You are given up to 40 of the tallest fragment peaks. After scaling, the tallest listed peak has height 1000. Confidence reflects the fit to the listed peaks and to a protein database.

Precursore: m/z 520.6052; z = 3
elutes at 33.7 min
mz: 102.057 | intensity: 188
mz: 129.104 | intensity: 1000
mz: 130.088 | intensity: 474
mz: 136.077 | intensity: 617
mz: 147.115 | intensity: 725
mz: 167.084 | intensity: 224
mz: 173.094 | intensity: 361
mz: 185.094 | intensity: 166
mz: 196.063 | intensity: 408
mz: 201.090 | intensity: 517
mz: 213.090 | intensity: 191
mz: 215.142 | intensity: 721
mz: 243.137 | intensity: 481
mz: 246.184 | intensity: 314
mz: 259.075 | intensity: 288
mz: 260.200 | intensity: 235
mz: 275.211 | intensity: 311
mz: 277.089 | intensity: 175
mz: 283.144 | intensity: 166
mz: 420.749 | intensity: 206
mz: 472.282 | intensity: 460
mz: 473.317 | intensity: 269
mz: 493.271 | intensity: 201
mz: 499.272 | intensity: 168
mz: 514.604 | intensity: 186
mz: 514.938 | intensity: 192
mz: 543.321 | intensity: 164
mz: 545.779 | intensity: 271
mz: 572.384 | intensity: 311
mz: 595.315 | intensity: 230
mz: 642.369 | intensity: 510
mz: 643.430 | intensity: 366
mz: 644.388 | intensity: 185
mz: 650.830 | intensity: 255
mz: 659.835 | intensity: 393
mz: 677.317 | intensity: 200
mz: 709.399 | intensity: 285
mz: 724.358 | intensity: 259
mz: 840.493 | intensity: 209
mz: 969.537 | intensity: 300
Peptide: EM(+15.99)PKDHYAVGGVLK
Confidence: 90%
Modifications: oxidation on M2; Theoretical neutral mass: 1558.7814 Da; Source protein: Tautomerase (KII88_01000, A0AB35FWP9); Protein positions: 45-58; Order taken from the database: E1-M2, P3-D5, H6-A8, G10-V12
Fragment annotation:
| m/z | ion |
|---|---|
| 147.115 | y1 |
| 260.200 | y2 |
| 473.317 | y5 |
| 572.384 | y6 |
| 472.282 | y9^2 |
| 642.369 | y12^2 |
| 277.089 | b2 |
| 129.104 | y1-18 |
| 130.088 | y1-17 |
| 213.090 | b2-64 |
| 259.075 | b2-18 |
| 102.057 | a1 |
| 499.272 | precursor-64^3 |
| 514.604 | precursor-18^3 |
| 136.077 | immonium Y |
| 514.938 | precursor-18^3 isotope |

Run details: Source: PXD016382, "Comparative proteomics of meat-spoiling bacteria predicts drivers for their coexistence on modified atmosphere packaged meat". Sample conditions: material: bacterial cells; medium: meat simulation medium; time: exponential growth phase. enzyme=trypsin. Instrument: Q Exactive HF-X, HCD.